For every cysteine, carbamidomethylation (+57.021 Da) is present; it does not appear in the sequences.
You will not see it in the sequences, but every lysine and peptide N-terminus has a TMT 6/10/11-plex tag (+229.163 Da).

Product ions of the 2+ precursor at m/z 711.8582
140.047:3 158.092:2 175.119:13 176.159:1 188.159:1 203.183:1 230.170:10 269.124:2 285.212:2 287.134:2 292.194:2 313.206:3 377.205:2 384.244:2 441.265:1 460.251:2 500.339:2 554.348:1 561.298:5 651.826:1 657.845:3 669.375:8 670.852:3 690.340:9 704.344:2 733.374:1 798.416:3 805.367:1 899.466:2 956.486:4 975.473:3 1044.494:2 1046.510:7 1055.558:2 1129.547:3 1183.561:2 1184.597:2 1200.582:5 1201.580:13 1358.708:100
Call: M(+15.99)AGIDETGVER, high, 99%
Molecular formula: C55[13C]4H100N15[15N]O22S | Precursor mass error: -0.3 ppm | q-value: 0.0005 | Protein match: Proteasome subunit beta (NEMVEDRAFT_v1g101124, A7S1L2) | Position in protein: 173-183 | Observed mass: 1421.702 Da | Order not fixed by the main ion series: G3-I4, G8-E10
Labelled peaks: 158.092 is y1-NH3 | 175.119 is y1 | 230.170 is whole tag | 287.134 is y2-NH3 | 377.205 is b1 | 384.244 is b2-CH4SO | 441.265 is b3-CH4SO | 460.251 is y4 | 554.348 is b4-CH4SO | 561.298 is y5 | 669.375 is b5-CH4SO | 690.340 is y6 | 733.374 is b5 | 798.416 is b6-CH4SO | 805.367 is y7 | 899.466 is b7-CH4SO | 956.486 is b8-CH4SO | 975.473 is y9 | 1046.510 is y10 | 1055.558 is b9-CH4SO | 1184.597 is b10-CH4SO

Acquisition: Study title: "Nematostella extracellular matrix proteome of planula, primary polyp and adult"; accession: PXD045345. Taxonomy: Nematostella vectensis. The sample: material: decellularized mesoglea (extracellular matrix). Digestion was done with trypsin. Spectra were acquired on Q Exactive.